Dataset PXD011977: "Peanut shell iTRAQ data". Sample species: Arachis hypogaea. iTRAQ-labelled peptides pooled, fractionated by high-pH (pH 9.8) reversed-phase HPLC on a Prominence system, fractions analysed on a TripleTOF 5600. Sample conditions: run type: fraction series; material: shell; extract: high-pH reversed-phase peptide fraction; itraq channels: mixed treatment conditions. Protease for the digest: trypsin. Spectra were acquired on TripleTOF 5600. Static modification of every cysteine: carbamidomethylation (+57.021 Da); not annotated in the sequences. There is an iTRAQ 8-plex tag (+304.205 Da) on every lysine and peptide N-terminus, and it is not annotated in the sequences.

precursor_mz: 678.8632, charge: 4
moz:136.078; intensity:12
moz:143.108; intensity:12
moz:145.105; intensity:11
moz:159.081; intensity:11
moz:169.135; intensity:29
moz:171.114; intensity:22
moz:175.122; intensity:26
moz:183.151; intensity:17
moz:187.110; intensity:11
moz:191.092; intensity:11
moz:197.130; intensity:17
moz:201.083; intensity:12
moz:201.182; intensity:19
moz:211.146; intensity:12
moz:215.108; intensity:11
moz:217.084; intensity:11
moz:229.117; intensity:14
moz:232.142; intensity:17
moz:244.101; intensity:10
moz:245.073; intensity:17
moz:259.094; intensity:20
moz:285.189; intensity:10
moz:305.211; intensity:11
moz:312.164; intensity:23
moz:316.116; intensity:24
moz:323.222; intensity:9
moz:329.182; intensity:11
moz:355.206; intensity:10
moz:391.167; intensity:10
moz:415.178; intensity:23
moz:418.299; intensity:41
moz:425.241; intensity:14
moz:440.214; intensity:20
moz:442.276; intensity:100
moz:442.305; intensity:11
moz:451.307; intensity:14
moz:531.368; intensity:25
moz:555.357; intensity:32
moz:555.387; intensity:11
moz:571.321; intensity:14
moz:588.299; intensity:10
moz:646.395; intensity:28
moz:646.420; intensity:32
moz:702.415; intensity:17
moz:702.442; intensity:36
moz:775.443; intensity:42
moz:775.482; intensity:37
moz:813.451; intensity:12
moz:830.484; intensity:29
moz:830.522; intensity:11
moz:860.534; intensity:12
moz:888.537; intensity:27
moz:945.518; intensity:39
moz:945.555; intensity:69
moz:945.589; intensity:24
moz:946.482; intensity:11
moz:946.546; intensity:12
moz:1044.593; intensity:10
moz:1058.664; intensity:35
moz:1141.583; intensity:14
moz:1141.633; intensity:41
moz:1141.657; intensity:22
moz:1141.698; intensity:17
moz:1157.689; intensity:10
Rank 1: LLDELGIVAEDVPVDQFLPLGR
Probability: 99%
Mods: only the fixed ones | Matched intensity: 70% | Observed mass: 2711.424 Da | Stretches of unproven order: A9-V12, P19-L20
Peak assignments: 169.135 internal VP-CO | 171.114 internal LG | 175.122 y(1) | 183.151 internal LP-CO | 197.130 internal VP | 201.083 internal AE | 211.146 internal LP | 215.108 y(2)-NH3 | 217.084 internal DE-CO | 229.117 internal LD | 232.142 y(2) | 245.073 internal DE | 305.211 tag ion | 316.116 internal AED | 391.167 internal DQF | 415.178 internal DELG | 418.299 b(1) | 425.241 y(4)-NH3 | 440.214 internal PVDQ | 442.276 y(4) | 531.368 b(2) | 555.357 y(5) | 571.321 y(10)++ | 646.420 b(3) | 702.442 y(6) | 775.443 b(4) | 813.451 y(7)-NH3 | 830.484 y(7) | 860.534 a(5) | 888.537 b(5) | 945.518 y(8) | 945.555 b(6) | 946.546 b(6) iso1 | 1044.593 y(9) | 1058.664 b(7) | 1141.633 y(10) | 1157.689 b(8)